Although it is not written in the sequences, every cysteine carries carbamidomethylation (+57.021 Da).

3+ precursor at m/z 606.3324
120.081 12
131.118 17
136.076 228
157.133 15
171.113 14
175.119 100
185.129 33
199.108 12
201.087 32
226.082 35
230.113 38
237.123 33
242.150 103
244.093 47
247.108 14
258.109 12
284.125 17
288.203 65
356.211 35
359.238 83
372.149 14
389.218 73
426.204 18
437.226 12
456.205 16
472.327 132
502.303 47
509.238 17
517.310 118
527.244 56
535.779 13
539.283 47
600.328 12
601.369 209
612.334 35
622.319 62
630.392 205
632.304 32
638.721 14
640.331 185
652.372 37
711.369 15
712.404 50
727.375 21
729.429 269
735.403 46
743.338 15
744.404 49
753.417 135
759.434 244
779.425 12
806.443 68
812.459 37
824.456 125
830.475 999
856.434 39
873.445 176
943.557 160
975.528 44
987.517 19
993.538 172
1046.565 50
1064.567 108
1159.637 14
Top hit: TPEGAALLAYTQELALR
ID confidence: likely, 65%
Other possibilities: TPEGAAILAYTQELALR - long shot, 35%
Leucine and isoleucine cannot be told apart here.
Observed mass: 1815.975 Da
Fragment matches for the first candidate:
136.076 → imm Y
157.133 → AL-28 internal
171.113 → a2
175.119 → y1
185.129 → AL internal
199.108 → b2
230.113 → TQ internal
258.109 → QE internal
284.125 → PEG internal
288.203 → y2
356.211 → y6-18^2
359.238 → y3
456.205 → b5
472.327 → y4
509.238 → b6-18
527.244 → b6
539.283 → PEGAAL internal
600.328 → precursor-18^3
601.369 → y5
612.334 → a7
622.319 → b7-18
640.331 → b7
712.404 → y6-17
729.429 → y6
735.403 → b8-18
753.417 → b8
806.443 → b9-18
812.459 → y7-18
824.456 → b9
830.475 → y7
975.528 → y8-18
987.517 → b10
993.538 → y8
1046.565 → y9-18
1064.567 → y9
1159.637 → y10-18

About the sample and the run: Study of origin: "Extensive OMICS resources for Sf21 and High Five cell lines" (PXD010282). The study's record names Spodoptera frugiperda and Trichoplusia ni. Recorded for this sample: strain: High Five; material: cells; extract: tryptic peptides, high pH reversed-phase prefractionated; method: MaxQuant Andromeda peak list, HCD FTMS. Enzymatic digestion was performed using trypsin. Fragments with a clear isotope pattern were recalculated as singly charged ions.